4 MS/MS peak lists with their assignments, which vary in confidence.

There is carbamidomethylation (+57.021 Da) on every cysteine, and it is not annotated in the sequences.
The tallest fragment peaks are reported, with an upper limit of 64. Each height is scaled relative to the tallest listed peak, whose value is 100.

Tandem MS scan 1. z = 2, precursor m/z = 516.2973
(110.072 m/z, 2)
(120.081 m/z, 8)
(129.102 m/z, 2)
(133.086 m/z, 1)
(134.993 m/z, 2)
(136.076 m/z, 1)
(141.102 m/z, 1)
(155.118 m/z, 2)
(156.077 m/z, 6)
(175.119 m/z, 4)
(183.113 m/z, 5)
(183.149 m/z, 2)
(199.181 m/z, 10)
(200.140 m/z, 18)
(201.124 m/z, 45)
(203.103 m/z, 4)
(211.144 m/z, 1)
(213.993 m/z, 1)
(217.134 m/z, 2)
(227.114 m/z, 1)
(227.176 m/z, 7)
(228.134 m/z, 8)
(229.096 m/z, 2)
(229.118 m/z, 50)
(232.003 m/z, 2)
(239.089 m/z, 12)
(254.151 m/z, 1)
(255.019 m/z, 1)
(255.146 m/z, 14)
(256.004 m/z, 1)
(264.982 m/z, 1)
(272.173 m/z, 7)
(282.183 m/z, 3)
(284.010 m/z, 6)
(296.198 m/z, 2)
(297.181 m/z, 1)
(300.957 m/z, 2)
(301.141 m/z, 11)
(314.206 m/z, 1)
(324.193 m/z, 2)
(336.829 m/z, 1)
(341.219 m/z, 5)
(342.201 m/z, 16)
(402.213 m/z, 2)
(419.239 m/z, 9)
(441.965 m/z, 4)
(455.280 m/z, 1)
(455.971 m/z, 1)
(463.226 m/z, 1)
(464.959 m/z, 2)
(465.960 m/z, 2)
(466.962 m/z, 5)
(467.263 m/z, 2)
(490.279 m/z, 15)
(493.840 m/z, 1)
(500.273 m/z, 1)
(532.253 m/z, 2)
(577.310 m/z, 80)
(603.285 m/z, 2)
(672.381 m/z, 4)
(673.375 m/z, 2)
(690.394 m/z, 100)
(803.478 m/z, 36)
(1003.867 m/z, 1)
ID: N(deam)LILSAFPR - near certain, 99%
Precursor error: -1.0 ppm
Organism: Homo sapiens
Order not shown by the fragments: N1-L2
Ion assignments: 175.119: y1+, 272.173: y2+, 419.239: y3+, 490.279: y4+, 577.310: y5+, 690.394: y6+, 803.478: y7+, 229.118: b2+, 342.201: b3+, 255.146: y2-NH3+, 402.213: y3-NH3+, 672.381: y6-H2O+, 324.193: b3-H2O+, 201.124: a2+, 314.206: a3+, 199.181: int LI-CO, 227.176: int LI, 120.081: imm(F)

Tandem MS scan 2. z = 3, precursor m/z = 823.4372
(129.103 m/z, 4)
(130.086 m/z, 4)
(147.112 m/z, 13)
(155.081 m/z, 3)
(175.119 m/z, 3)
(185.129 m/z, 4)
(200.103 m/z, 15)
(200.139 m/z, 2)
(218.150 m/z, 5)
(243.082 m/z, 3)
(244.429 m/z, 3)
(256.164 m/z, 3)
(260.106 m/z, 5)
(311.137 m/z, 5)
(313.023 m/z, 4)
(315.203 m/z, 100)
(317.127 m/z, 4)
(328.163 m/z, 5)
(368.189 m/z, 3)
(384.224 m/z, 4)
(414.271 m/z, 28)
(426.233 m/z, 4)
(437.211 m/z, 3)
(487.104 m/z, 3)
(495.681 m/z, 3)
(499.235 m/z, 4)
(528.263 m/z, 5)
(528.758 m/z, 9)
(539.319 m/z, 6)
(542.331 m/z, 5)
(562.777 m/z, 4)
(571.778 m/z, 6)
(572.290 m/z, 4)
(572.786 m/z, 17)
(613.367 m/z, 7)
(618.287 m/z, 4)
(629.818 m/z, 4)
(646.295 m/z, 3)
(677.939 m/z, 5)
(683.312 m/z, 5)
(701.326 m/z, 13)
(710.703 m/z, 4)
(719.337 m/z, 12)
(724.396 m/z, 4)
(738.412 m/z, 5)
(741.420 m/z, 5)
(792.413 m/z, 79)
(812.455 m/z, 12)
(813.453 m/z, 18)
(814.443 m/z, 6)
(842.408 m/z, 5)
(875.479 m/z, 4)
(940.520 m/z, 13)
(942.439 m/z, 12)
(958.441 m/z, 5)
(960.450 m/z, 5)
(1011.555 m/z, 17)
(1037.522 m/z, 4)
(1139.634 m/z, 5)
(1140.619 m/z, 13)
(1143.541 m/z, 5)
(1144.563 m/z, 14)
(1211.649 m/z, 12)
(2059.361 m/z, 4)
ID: MQGSITTPGSIALAQ(deam)AQAQAQVPAK - likely, 70%; MQGSITTPGSIALAQAQAQAQVPAK isolated at M+1 - long shot, 15%
The 1 Da shift has two readings: isotope or deamidation.
Organism: Homo sapiens
Ion assignments (best match): 147.112: y1+, 218.150: y2+, 315.203: y3+, 414.271: y4+, 542.331: y5+, 613.367: y6+, 741.420: y7+, 812.455: y8+, 940.520: y9+, 1011.555: y10+, 1140.619: y11+, 1211.649: y12+, 875.479: y18++, 260.106: b2+, 317.127: b3+, 618.287: b6+, 719.337: b7+, 960.450: b10+, 1144.563: b12+, 129.103: y1-H2O+, 130.086: y1-NH3+, 200.139: y2-H2O+, 724.396: y7-NH3+, 243.082: b2-NH3+, 499.235: b5-H2O+, 701.326: b7-H2O+, 942.439: b10-H2O+, 155.081: int PG, 185.129: int IA, 200.103: int AQ, 256.164: int ALA, 328.163: int QAQ, 426.233: int PGSIA, 539.319: int PGSIAL

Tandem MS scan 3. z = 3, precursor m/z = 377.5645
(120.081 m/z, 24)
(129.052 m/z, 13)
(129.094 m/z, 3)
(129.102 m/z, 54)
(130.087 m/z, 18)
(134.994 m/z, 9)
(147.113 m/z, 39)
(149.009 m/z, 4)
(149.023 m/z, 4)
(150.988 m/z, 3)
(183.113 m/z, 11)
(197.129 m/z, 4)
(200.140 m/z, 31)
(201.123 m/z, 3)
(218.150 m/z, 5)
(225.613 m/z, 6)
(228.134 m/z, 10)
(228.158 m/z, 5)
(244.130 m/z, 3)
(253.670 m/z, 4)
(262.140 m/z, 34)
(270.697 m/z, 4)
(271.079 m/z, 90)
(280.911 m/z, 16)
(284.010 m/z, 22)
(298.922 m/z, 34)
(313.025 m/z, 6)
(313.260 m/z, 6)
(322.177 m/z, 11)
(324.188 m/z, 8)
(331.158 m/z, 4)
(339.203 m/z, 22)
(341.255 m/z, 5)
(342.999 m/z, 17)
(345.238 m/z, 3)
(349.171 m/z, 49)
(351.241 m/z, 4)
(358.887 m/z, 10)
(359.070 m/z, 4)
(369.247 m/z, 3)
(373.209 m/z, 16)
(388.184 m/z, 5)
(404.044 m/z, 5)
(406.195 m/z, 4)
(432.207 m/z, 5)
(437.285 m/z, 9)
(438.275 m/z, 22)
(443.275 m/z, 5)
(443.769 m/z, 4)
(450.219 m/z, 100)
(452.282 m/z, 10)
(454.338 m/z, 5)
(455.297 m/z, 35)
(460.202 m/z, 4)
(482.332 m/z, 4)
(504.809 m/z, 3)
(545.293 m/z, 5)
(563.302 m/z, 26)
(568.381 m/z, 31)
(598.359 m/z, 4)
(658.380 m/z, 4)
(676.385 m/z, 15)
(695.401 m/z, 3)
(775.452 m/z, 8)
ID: NIKVLLTSDK - near certain, 99%
Precursor error: +0.9 ppm
Organism: Homo sapiens
Order not shown by the fragments: N1-I2
Ion assignments: 147.113: y1+, 262.140: y2+, 349.171: y3+, 450.219: y4+, 225.613: y4++, 563.302: y5+, 676.385: y6+, 775.452: y7+, 452.282: y8++, 228.134: b2+, 455.297: b4+, 568.381: b5+, 129.102: y1-H2O+, 130.087: y1-NH3+, 244.130: y2-H2O+, 331.158: y3-H2O+, 432.207: y4-H2O+, 545.293: y5-H2O+, 658.380: y6-H2O+, 443.275: y8-H2O++, 443.769: y8-NH3++, 339.203: b3-NH3+, 437.285: b4-H2O+, 438.275: b4-NH3+, 200.140: a2+, 341.255: int IKV, 454.338: int IKVL

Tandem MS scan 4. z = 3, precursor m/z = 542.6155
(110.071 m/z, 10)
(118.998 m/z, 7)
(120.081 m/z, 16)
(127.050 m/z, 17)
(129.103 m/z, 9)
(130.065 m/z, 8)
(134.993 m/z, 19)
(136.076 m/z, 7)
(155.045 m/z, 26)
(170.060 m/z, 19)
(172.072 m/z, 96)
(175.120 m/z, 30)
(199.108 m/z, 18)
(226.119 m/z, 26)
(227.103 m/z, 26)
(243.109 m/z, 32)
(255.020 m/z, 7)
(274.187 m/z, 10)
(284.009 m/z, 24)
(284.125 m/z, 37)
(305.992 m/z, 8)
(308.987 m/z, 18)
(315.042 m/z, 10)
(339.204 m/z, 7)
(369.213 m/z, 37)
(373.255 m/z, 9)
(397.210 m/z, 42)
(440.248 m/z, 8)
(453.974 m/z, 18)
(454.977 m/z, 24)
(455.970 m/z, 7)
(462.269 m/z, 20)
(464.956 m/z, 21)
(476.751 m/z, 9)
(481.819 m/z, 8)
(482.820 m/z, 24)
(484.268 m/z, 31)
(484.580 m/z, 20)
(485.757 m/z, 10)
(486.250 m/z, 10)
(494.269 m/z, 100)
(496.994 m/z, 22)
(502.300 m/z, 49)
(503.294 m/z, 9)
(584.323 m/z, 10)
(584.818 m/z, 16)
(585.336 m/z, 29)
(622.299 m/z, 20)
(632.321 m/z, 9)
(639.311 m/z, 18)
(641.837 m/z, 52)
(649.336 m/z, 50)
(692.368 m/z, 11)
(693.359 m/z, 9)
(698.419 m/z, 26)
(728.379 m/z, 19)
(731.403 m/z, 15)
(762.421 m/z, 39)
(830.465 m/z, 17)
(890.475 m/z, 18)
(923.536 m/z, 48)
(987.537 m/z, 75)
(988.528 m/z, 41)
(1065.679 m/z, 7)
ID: GNAPEGLPQLM(ox)EVVR - near certain, 99%
Precursor error: +0.2 ppm
Organism: Homo sapiens
Order not shown by the fragments: G1-N2, P4-L7
Ion assignments: 175.120: y1+, 274.187: y2+, 373.255: y3+, 502.300: y4+, 649.336: y5+, 762.421: y6+, 890.475: y7+, 987.537: y8+, 494.269: y8++, 692.368: y12++, 172.072: b2+, 243.109: b3+, 639.311: b7+, 585.336: y5-CH4SO+, 698.419: y6-CH4SO+, 923.536: y8-CH4SO+, 462.269: y8-CH4SO++, 485.757: y8-NH3++, 155.045: b2-NH3+, 284.125: int PEG, 339.204: int LPQ, 397.210: int PEGL

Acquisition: Sample from Homo sapiens. Proteolysis was carried out with trypsin. Fragmentation: HCD.